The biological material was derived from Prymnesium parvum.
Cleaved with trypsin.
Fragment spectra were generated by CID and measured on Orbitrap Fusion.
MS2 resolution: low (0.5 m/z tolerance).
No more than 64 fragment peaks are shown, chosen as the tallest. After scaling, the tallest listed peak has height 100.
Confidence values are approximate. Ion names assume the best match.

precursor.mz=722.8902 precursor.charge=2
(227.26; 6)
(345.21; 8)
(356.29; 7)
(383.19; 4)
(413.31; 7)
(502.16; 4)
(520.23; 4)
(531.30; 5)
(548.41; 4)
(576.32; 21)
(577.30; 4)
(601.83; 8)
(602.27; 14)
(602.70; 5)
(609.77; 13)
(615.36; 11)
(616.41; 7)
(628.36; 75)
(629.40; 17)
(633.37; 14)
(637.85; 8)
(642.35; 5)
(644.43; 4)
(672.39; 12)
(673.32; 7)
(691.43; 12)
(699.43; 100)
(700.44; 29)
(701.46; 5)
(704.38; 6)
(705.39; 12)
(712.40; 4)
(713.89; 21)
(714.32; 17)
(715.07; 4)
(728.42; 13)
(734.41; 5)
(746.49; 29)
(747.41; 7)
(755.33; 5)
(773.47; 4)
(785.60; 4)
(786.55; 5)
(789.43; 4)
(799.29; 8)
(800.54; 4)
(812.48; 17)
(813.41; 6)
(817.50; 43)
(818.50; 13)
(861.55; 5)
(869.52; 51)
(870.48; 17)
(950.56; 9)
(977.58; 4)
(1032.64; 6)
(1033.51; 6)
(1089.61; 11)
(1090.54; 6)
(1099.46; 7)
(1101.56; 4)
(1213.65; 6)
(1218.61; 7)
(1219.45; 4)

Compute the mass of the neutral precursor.
Computed: 1443.766 Da. Method: (m/z − 1.00728) × 2.

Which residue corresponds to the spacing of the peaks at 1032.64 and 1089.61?
Between the peaks lies a gap of 56.97, matching glycine (G), for which the residue mass is 57.02.

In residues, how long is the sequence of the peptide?
The peptide has 14 residues.

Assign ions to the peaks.
y3 +IGR at 345.21 | y5 +AD at 531.30 | y6 +P at 628.36 | y7 +A at 699.43 | y8 +I at 812.48 | y9 +G at 869.52 | y10 +Y at 1032.64 | y11 +G at 1089.61 | y12 +E at 1218.61 | y12++ at 609.77 | b2 +LL at 227.26 | b3 +E at 356.29 | b4 +G at 413.31 | b5 +Y at 576.32 | b6 +G at 633.37 | b7 +I at 746.49 | b8 +A at 817.50 | b12 at 1213.65 | b6-H2O at 615.36 | b7-H2O at 728.42 | a5 at 548.41 | precursor-H2O++ at 713.89 | b5 isotope at 577.30 | y6 isotope at 629.40 | y7 isotope at 700.44 | b7 isotope at 747.41 | y8 isotope at 813.41 | b8 isotope at 818.50 | y9 isotope at 870.48 | y11 isotope at 1090.54 | y12 isotope at 1219.45

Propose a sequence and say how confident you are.
LLEGYGIAPADIGR
Confidence in the match: confident

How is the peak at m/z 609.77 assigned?
m/z 609.77 is assigned as y12++, that is, the last 12 residues (EGYGIAPADIGR), charge 2+.

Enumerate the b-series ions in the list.
b2, b3, b4, b5, b6, b7, b8 and b12.

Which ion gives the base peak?
You are looking at y7 at m/z 699.43, which corresponds to the last 7 residues (APADIGR), charge 1+.